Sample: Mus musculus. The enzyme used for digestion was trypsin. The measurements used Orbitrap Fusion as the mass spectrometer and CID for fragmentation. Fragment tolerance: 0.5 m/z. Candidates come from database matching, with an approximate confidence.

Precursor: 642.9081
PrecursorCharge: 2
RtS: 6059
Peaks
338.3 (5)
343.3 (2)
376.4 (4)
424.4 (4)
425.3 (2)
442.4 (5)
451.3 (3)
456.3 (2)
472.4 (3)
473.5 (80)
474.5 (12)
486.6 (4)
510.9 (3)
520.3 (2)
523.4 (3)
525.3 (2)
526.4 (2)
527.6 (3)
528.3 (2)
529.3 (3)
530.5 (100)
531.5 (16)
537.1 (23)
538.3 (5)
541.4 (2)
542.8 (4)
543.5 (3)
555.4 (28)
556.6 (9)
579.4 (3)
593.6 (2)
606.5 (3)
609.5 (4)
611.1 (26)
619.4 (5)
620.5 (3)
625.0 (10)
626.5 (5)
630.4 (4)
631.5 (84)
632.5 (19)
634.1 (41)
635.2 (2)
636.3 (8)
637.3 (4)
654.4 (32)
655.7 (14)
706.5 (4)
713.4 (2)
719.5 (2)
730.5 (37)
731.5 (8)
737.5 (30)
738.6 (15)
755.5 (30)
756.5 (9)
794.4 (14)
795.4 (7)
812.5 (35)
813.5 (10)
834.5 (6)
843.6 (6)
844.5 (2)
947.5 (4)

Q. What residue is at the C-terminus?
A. Lysine, written K.

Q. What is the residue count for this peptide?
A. It contains 10 residues.

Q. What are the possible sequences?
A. VLTQLVTGPK[TMT6plex] (high, 99%)

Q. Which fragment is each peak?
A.
376.4	y(1)
473.5	y(2)
530.5	y(3)
631.5	y(4)
730.5	y(5)
843.6	y(6)
537.1	y(8)^2+
442.4	b(4)
555.4	b(5)
654.4	b(6)
755.5	b(7)
812.5	b(8)
456.3	y(2)-NH3
424.4	b(4)-H2O
737.5	b(7)-H2O
794.4	b(8)-H2O
626.5	a(6)
634.1	p-H2O^2+
474.5	y(2) iso1
531.5	y(3) iso1
556.6	b(5) iso1
632.5	y(4) iso1
731.5	y(5) iso1
738.6	b(7)-H2O iso1
756.5	b(7) iso1
813.5	b(8) iso1
844.5	y(6) iso1

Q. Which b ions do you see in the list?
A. b4, b5, b6, b7 and b8.

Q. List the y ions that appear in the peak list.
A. y1, y2, y3, y4, y5, y6 and y8.

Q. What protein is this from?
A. Delta-sarcoglycan (Sgcd, P82347), residues 120 to 129 (not unique: other genes encoding it, 1).

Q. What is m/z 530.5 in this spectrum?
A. mz=530.5; ion=y(3); description=the last 3 residues (GPK), charge 1+